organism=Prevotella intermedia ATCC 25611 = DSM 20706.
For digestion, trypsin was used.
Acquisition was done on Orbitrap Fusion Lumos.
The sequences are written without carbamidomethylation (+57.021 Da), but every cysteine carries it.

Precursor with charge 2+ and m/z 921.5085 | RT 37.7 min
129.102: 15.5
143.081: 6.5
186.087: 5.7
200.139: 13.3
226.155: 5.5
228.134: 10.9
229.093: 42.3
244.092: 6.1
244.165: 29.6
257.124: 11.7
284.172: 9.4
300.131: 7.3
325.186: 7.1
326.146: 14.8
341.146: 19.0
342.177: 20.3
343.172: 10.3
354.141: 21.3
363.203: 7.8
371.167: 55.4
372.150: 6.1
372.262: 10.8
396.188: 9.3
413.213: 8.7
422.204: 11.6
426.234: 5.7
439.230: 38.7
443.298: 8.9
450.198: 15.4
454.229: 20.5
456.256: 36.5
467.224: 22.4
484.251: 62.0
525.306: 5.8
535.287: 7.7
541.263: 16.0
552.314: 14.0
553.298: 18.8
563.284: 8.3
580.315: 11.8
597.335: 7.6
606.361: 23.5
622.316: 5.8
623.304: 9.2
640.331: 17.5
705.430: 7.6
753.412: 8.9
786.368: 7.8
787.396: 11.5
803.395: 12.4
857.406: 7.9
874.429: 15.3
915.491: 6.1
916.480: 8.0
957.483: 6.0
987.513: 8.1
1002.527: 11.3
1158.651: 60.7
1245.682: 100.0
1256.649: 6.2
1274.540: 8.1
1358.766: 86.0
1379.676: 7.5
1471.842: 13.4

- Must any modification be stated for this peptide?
  No, none to report.

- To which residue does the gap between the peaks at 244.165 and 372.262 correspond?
  The gap amounts to 128.097; the matching residue is lysine (K) at residue mass 128.095.

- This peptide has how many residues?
  It has 17 residues.

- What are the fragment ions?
  244.165 y(2)
372.262 y(3)
443.298 y(4)
606.361 y(5)
705.430 y(6)
1158.651 y(10)
1245.682 y(11)
1358.766 y(12)
1471.842 y(13)
143.081 b(2)
257.124 b(3)
371.167 b(4)
484.251 b(5)
597.335 b(6)
129.102 y(1)-H2O
226.155 y(2)-H2O
354.141 b(4)-NH3
467.224 b(5)-NH3
343.172 a(4)
456.256 a(5)
186.087 internal-AN
200.139 internal-AK
228.134 internal-NI
229.093 internal-NN
244.092 internal-EN
300.131 internal-ANN
341.146 internal-PEN
342.177 internal-NNI
363.203 internal-YAK
413.213 internal-ANNI
454.229 internal-PENL
553.298 internal-PENLV

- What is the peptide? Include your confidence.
  * AANNIISPENLVYAKPK (99%)

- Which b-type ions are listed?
  b2, b3, b4, b5 and b6.

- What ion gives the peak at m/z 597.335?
  m/z 597.335 is b(6): the first 6 residues (AANNII), charge 1+.

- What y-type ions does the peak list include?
  y2, y3, y4, y5, y6, y10, y11, y12 and y13.

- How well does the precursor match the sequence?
  From the calculated m/z, 921.5096, an error of -1.2 ppm follows.